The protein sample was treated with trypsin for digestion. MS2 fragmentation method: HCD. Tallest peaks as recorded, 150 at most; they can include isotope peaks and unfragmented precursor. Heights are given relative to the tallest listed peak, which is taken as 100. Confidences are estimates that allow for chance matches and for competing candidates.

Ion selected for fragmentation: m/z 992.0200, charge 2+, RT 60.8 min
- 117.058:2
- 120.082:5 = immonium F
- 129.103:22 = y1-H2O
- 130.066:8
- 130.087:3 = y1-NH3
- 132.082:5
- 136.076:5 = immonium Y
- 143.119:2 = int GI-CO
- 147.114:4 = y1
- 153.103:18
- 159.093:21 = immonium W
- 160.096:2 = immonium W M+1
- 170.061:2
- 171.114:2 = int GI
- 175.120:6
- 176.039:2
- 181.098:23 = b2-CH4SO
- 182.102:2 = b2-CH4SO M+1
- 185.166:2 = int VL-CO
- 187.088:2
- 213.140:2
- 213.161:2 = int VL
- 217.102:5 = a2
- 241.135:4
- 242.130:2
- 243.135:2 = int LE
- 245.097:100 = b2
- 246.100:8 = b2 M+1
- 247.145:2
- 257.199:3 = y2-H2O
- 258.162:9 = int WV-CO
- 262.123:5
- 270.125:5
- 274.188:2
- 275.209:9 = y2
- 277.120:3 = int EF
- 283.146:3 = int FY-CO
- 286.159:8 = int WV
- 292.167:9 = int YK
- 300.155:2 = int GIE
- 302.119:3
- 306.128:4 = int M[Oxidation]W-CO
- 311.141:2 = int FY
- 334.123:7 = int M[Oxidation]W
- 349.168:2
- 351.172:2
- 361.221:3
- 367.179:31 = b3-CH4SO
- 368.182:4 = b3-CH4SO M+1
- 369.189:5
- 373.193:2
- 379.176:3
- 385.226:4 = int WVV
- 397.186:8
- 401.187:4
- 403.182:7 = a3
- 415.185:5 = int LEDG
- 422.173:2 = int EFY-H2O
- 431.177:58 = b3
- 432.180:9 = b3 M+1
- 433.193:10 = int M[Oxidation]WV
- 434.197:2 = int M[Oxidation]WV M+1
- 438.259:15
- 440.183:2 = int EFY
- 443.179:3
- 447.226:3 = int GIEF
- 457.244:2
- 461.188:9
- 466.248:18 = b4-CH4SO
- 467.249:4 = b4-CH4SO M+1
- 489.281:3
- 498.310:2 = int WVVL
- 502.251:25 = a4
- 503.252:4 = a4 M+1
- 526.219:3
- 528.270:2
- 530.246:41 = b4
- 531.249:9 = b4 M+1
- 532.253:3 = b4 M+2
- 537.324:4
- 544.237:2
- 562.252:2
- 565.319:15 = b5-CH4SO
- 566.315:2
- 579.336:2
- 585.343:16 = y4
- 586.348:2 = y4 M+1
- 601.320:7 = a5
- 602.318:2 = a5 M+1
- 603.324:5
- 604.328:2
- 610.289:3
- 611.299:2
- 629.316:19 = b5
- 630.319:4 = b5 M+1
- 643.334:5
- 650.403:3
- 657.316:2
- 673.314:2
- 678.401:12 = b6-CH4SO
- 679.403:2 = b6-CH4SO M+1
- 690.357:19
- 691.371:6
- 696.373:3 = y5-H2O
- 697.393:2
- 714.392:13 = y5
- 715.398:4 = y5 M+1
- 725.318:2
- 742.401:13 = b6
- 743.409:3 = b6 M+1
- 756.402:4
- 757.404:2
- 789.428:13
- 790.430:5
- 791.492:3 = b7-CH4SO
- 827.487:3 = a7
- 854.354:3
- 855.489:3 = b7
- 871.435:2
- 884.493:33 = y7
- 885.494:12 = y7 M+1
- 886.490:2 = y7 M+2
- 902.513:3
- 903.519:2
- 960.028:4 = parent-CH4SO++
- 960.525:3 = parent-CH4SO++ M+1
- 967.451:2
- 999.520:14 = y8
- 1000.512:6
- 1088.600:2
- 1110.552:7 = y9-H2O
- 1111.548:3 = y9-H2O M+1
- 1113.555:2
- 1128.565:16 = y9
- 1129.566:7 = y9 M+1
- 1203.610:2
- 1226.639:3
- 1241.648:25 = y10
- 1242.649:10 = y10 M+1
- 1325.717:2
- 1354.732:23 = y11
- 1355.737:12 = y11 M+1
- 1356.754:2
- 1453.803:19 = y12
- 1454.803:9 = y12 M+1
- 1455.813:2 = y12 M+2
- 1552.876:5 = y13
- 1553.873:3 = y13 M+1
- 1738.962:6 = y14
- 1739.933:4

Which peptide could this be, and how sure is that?
PM[Oxidation]WVVLLEDGIEFYKK
Conf.: 0.99